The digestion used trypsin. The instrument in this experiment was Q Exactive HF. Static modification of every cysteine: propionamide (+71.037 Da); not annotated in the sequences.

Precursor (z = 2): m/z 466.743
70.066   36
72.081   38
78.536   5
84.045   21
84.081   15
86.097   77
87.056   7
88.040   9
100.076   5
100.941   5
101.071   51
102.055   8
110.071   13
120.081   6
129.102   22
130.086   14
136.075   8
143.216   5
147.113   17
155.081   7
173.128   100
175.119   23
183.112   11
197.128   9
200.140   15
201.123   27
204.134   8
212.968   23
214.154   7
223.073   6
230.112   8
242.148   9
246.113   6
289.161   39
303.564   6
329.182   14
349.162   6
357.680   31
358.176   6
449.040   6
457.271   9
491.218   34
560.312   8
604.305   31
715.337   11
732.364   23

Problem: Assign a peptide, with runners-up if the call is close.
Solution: SLQLSDNR
Certainty: firm, 99%
Other contenders: n/a

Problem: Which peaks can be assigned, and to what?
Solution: y1+ 175.119; y2+ 289.161; y4+ 491.218; y4++ 246.113; y5+ 604.305; y6+ 732.364; b2+ 201.123; b3+ 329.182; y6-NH3+ 715.337; y6-H2O++ 357.680; y6-NH3++ 358.176; b2-H2O+ 183.112; a2+ 173.128; int. LQ-CO 214.154; int. LQ 242.148; immonium Q-NH3 84.045; immonium L/I 86.097; immonium N 87.056; immonium D 88.040; immonium Q 101.071

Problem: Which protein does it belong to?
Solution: Dedicator of cytokinesis 5 (DOCK5, A0A3Q1MC59), residues 1765 to 1772.